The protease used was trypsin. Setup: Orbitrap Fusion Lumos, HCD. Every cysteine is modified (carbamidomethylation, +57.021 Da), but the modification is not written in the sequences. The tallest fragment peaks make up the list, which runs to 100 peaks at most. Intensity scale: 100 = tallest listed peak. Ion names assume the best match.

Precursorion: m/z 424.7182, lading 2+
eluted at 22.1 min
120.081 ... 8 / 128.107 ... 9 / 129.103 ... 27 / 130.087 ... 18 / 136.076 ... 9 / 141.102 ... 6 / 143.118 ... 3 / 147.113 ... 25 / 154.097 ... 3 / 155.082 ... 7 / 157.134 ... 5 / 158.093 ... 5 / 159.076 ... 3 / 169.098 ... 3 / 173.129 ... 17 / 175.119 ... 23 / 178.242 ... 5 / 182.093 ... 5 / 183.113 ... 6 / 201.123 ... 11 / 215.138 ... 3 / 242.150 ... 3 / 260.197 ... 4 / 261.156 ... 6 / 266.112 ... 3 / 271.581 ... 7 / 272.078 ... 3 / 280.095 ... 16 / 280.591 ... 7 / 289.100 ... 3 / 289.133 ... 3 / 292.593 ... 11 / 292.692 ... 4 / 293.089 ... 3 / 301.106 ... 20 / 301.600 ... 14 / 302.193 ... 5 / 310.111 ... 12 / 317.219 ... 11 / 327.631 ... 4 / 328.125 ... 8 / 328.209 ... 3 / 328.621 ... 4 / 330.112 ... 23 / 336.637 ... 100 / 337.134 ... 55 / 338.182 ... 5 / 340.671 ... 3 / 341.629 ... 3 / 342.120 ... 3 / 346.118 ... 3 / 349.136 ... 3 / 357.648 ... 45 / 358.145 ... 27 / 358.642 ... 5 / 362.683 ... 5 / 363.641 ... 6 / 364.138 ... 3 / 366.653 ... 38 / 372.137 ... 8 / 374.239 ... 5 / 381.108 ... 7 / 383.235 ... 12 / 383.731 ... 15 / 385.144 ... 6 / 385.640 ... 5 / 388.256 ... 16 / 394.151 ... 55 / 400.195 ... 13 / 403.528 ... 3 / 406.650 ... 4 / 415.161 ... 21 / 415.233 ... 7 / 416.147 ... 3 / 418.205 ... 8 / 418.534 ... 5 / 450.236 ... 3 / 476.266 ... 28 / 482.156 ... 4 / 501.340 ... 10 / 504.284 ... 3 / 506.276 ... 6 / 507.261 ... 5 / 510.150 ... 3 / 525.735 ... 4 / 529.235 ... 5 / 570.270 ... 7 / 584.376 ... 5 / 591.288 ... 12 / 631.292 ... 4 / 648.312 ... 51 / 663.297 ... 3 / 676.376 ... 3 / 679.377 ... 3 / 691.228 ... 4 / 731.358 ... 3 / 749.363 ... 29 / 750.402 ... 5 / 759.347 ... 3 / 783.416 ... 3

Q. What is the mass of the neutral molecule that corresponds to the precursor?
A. M = (m/z − 1.00728) × 2 = 847.422 Da.

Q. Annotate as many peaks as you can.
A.
175.119  y1+ +R
476.266  y4+ +GLM
591.288  y5+ +D
648.312  y6+ +G
749.363  y7+ +T
201.123  b2+ +VT
158.093  y1-NH3+
289.133  y2-NH3+
631.292  y6-NH3+
731.358  y7-H2O+
183.113  b2-H2O+
173.129  a2+

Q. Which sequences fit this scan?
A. VTGDGLMR, 99%